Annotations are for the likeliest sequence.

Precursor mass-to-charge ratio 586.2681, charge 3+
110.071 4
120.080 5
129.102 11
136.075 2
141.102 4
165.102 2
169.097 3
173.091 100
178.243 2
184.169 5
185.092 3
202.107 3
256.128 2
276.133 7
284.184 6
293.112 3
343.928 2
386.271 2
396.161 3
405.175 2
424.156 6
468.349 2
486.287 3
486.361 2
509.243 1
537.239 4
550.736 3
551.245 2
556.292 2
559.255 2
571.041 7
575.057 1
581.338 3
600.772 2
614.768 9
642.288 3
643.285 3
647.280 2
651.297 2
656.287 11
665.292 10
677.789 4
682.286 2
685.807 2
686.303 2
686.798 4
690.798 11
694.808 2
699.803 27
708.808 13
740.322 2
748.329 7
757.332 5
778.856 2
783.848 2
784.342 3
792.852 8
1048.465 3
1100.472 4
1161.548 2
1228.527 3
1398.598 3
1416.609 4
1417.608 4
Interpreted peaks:
173.091,y2
699.803,b12-H2O(2+)
708.808,b12(2+)
656.287,b11-H2O(2+)
665.292,b11(2+)
614.768,b10(2+)
792.852,b14(2+)
748.329,b13-H2O(2+)
424.156,b4
757.332,b13(2+)
1100.472,b9
537.239,b5
1417.608,b12 M+1
110.071,Imm-H
1416.609,b12
141.102,internal-PA-CO
550.736,b9(2+)
1228.527,b10
1398.598,b12-H2O
396.161,a4
784.342,b14-NH3(2+)
185.092,internal-SP
169.097,internal-PA
136.075,Imm-Y
256.128,internal-SPA
682.286,b6-H2O
783.848,b14-H2O(2+)
509.243,a5
Proposed peptides:
1. DNGHLYREDQTSPAPG, 0.99
Formula: C73H109N23O28
Calculated mass: 1755.7812 Da
Matched intensity: 68%
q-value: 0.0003
Protein match: Phosphoinositide-3-kinase-interacting protein 1 (PIK3IP1, Q96FE7)
Residues the ladder does not order: D1-H4, Y6-D9, P15-G16

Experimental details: Biological source: Homo sapiens. Conditions of this sample: material: tumor tissue; clinical group: clear cell renal cell carcinoma; extract: HLA class II peptides (Tü39 and L243 immunoprecipitation). Sample preparation did not include digestion with a protease. The measurements used LTQ Orbitrap as the mass spectrometer and HCD for fragmentation.